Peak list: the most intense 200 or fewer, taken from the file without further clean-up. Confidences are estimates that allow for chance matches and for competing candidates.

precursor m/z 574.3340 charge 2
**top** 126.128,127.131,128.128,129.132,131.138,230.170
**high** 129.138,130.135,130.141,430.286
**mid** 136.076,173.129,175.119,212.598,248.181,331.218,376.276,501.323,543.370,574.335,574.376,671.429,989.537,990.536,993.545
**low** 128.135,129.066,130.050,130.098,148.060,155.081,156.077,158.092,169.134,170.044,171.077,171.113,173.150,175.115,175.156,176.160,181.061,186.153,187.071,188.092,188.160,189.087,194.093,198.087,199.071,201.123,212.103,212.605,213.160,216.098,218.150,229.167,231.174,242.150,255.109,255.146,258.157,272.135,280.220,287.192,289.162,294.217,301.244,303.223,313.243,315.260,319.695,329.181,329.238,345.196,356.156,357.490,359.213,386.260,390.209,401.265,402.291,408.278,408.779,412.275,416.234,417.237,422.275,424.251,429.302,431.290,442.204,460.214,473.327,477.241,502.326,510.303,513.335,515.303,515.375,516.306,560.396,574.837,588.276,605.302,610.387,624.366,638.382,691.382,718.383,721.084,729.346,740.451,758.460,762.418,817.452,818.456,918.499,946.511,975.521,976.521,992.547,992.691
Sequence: [TMT6plex]-TVLQSTNR
Probability correct: 0.99
Matched intensity: 73% | Bond coverage: 7 of 7 | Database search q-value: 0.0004 | Protein match: Cingulin (Cgn, P59242) | Location: 1057-1064 | Species: Mus musculus | Precursor neutral mass: 1146.653 Da
Annotated peaks: reporter ion 127.131; reporter ion 128.128; intact tag 230.170; reporter ion 129.132; reporter ion 131.138; reporter ion 126.128; reporter ion 129.138; reporter ion 130.135; reporter ion 130.141; b2 430.286; y1 175.119; b3 543.370; p 2+ 574.335; b1 331.218; b4 671.429; y1-NH3 158.092; y2-NH3 272.135; a1 303.223; a2 402.291; reporter ion 128.135; intact tag isotope 231.174; y6 718.383; b5-H2O 740.451; y7 817.452; p 2+ isotope 574.837; b2-H2O 412.275; y7 isotope 818.456; y2 289.162; y4 477.241; a3 515.375; y4-NH3 460.214; b5 758.460; int LQS 329.181; y5-NH3 588.276; y5 605.302; b2 isotope 431.290; y3 390.209

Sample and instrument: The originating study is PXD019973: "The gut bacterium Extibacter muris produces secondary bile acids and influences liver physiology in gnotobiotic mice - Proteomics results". The sample derives from Mus musculus. Recorded for this sample: material: liver. Proteins were proteolysed with trypsin. Measurements were performed with Q Exactive HF as the instrument.